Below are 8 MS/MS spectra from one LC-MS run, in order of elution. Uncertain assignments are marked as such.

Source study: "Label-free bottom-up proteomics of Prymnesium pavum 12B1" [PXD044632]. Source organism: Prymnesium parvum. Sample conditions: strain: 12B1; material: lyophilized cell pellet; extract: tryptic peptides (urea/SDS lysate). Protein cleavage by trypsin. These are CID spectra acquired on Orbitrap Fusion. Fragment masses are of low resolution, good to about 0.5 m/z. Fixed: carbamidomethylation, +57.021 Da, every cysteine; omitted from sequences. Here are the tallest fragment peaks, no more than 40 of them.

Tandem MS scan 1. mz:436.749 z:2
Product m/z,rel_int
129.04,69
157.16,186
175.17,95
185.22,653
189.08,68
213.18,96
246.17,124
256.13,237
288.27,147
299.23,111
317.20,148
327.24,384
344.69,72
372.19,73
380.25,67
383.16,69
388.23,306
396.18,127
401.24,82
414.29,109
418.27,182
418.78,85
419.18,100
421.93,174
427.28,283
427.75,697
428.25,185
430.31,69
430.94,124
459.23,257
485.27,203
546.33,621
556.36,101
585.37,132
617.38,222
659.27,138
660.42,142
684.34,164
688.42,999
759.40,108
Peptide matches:
#1 VGGISAAAAR | strong
#2 TSPKAAAAR | very weak
Elemental formula: C36H65N13O12
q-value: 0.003
From protein: Methylenetetrahydrofolate reductase (NAD(P)H) (AB1Y20_012471, A0AB34IIL5)
Peptide ends: one end was not made by the enzyme
Annotated peaks (first sequence):
129.04 → a2
157.16 → b2 or y1-H2O
175.17 → y1
246.17 → y2
299.23 → a4 or y3-H2O
317.20 → y3
327.24 → b4
388.23 → y4
396.18 → b5-H2O
414.29 → b5
427.75 → precursor-H2O++
459.23 → y5
485.27 → b6
546.33 → y6
556.36 → b7
659.27 → y7

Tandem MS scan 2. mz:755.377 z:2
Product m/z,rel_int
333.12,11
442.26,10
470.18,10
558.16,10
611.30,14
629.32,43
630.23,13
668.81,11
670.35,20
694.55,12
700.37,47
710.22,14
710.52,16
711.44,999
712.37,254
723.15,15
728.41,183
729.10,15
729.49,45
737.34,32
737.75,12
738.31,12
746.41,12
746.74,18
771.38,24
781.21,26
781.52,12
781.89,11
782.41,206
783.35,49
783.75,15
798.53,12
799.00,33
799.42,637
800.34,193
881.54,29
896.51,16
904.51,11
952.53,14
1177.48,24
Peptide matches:
#1 EAVEEAVAPP[+15.9949]PAASR | very weak
#2 EAVEEAVAPPP[+15.9949]AASR | very weak
Annotated peaks (first sequence):
629.32 → b6
630.23 → b6 13C
700.37 → a7
711.44 → y7
712.37 → y7 13C
728.41 → b7
771.38 → a8
782.41 → y8
783.35 → y8 13C
799.42 → b8
800.34 → b8 13C
881.54 → y9
896.51 → b9
1177.48 → b12

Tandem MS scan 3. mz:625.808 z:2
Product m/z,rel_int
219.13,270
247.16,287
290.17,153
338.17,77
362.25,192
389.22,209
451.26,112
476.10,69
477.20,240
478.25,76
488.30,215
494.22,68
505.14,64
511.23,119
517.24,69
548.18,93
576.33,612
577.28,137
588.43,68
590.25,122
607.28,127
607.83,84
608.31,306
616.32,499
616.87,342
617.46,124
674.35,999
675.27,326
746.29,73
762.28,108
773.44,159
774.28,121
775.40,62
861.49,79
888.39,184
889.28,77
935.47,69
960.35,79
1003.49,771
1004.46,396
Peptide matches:
#1 FVDDVGEVVDR selected as M+1 | very strong
Elemental formula: C54H84N14O20
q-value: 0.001
From protein: Uncharacterized protein (AB1Y20_021623, A0AB34JM46)
Annotated peaks:
219.13 → a2
247.16 → b2
290.17 → y2
338.17 → y6++
362.25 → b3
389.22 → y3
477.20 → b4
478.25 → b4 13C
488.30 → y4
576.33 → b5
577.28 → b5 13C
616.32 → precursor-H2O++
674.35 → y6
675.27 → y6 13C
762.28 → b7
773.44 → y7
861.49 → b8
888.39 → y8
889.28 → y8 13C
960.35 → b9
1003.49 → y9
1004.46 → y9 13C

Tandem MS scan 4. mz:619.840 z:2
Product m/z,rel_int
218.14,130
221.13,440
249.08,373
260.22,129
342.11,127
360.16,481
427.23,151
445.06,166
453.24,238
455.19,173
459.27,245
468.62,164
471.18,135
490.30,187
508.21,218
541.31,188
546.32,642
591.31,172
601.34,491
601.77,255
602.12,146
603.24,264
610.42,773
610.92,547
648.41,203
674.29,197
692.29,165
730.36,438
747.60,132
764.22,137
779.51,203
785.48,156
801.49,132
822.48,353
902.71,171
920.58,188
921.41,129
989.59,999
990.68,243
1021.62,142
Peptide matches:
#1 TFSTALASGALAK selected as M+1 | very strong
Elemental formula: C55H92N14O18
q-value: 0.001
From protein: non-specific serine/threonine protein kinase (AB1Y20_005654, A0AB34J4S6)
Annotated peaks:
218.14 → y2
221.13 → a2
249.08 → b2
459.27 → y5
490.30 → b5-H2O
508.21 → b5
546.32 → y6
603.24 → b6-H2O
610.42 → precursor-H2O++
674.29 → b7-H2O
692.29 → b7
730.36 → y8
779.51 → b8
801.49 → y9
989.59 → y11
990.68 → y11 13C

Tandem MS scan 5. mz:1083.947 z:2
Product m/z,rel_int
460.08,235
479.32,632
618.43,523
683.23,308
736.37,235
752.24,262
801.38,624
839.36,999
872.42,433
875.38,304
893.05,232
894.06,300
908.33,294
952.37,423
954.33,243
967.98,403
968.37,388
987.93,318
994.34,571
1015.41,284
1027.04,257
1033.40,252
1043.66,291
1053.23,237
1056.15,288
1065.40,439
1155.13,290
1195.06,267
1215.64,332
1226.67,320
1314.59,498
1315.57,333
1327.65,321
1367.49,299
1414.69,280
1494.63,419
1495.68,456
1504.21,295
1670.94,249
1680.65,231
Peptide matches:
#1 TPDGDGEEANVEISSWGCDK selected as M+1 | strong
Elemental formula: C88H132N24O38S
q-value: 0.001
From protein: Serine--tRNA ligase (AB1Y20_013213, A0AB34IL21)
Annotated peaks:
479.32 → y4
683.23 → y12++
752.24 → y6
801.38 → b8
839.36 → y7
872.42 → b9
952.37 → y8
1033.40 → y19++
1327.65 → b13
1414.69 → b14
1494.63 → y13
1495.68 → y13 13C
1680.65 → y15

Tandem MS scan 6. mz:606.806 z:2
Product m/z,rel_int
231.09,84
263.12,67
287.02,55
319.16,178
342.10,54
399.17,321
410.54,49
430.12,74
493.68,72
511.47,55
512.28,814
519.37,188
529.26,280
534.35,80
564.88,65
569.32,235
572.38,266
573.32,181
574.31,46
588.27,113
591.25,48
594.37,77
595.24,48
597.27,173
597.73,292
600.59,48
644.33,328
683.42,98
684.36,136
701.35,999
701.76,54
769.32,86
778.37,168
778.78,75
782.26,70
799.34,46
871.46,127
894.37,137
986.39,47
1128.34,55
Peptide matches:
#1 [+27.9949]-VVDGLGDPIDGK | strong
Elemental formula: C52H85N13O20
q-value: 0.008
From protein: ATP synthase subunit alpha (AB1Y20_004605, A0AB34IZR1)
Annotated peaks:
319.16 → y3
342.10 → b3
399.17 → b4
493.68 → y10++
512.28 → b5
529.26 → y5
534.35 → y11-H2O++
569.32 → b6
597.73 → precursor-H2O++
644.33 → y6
683.42 → y7-H2O
684.36 → b7
701.35 → y7
871.46 → y9
894.37 → b9
986.39 → y10

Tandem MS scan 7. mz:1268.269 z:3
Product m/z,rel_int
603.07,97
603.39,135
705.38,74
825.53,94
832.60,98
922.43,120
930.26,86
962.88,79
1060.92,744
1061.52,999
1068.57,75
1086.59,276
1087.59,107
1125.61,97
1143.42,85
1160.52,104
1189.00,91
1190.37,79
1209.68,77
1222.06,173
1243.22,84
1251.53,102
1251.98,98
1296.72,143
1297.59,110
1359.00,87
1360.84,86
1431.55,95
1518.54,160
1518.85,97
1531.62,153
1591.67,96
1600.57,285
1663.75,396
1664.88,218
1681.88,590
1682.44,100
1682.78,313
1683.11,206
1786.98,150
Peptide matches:
#1 ILGTQAHYYIAEASYPPAADDEEPLPEGTVPTEEK selected as M+1 | strong
Elemental formula: C170H253N39O60
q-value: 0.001
From protein: Radial spokehead-like protein (AB1Y20_016695, A0AB34IAS8)
Annotated peaks:
603.39 → y5
1060.92 → y20++
1068.57 → y10-H2O
1086.59 → y10
1087.59 → y10 13C
1160.52 → b10
1189.00 → b22++
1222.06 → y23++
1296.72 → y12
1297.59 → y12 13C
1359.00 → b25++
1360.84 → b12
1518.85 → b14
1600.57 → b30++
1681.88 → b15

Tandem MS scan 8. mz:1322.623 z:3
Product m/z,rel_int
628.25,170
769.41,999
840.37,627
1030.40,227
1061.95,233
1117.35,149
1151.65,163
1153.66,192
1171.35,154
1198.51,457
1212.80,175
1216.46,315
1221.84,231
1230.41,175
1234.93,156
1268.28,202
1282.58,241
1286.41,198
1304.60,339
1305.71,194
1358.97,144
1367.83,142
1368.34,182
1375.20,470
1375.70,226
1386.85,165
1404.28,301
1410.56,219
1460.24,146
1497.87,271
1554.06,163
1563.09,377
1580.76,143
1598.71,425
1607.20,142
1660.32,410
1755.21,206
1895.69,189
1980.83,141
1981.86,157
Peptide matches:
#1 DADVTGSVDDAVAPPEAEVKDADVTGSVDDAIAPPEAEVK selected as M+1 | weak
#2 DADVTGSVDDAIAPPEAEVKDADVTGSVDDAVAPPEAEVK selected as M+1 | very weak
Annotated peaks (first sequence):
628.25 → b7-H2O or y12++
769.41 → y7
840.37 → y8
1117.35 → a12
1198.51 → b13-H2O
1216.46 → b13
1221.84 → y37+++
1234.93 → b25++
1375.20 → y27++
1410.56 → b15
1460.24 → y29++
1497.87 → b31-H2O++ or y15
1554.06 → b32-H2O++
1563.09 → b32++
1580.76 → y16-H2O
1598.71 → y16
1660.32 → y33++
1980.83 → y20-H2O
1981.86 → y20-H2O 13C